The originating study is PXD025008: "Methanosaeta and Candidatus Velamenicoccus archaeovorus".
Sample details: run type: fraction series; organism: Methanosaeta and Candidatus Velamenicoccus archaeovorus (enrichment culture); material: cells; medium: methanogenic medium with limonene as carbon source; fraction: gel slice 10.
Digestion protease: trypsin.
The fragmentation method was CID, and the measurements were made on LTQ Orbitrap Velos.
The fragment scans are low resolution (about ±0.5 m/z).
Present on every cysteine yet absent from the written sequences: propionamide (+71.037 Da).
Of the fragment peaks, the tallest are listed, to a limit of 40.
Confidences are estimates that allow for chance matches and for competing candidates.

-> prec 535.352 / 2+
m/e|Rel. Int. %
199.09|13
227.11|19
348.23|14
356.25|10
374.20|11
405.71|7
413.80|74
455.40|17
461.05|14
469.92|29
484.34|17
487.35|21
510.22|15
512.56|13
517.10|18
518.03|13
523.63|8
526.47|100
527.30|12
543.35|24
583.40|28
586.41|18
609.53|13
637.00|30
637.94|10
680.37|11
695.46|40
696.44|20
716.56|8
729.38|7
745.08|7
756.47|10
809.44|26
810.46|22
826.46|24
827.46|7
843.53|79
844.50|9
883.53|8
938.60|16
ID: LLSGLVINKL
Assignment confidence: confident
Runners-up: none found
Modified residues: none
Calculated mass: 1068.6907 Da
Cleavages seen: 6 of 9
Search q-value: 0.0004
Measured neutral mass: 1068.689 Da
Order not shown by the fragments: G4-L5, N8-K9
Identified fragments: [(199.09, "a2"), (227.11, "b2"), (356.25, "y3-H2O"), (374.20, "y3"), (469.92, "b9++ or y9-H2O++"), (484.34, "b5"), (487.35, "y4"), (526.47, "prec-H2O++"), (583.40, "b6"), (586.41, "y5"), (756.47, "y7"), (826.46, "y8-NH3"), (827.46, "y8-NH3 isotope"), (843.53, "y8"), (844.50, "y8 isotope"), (938.60, "b9")]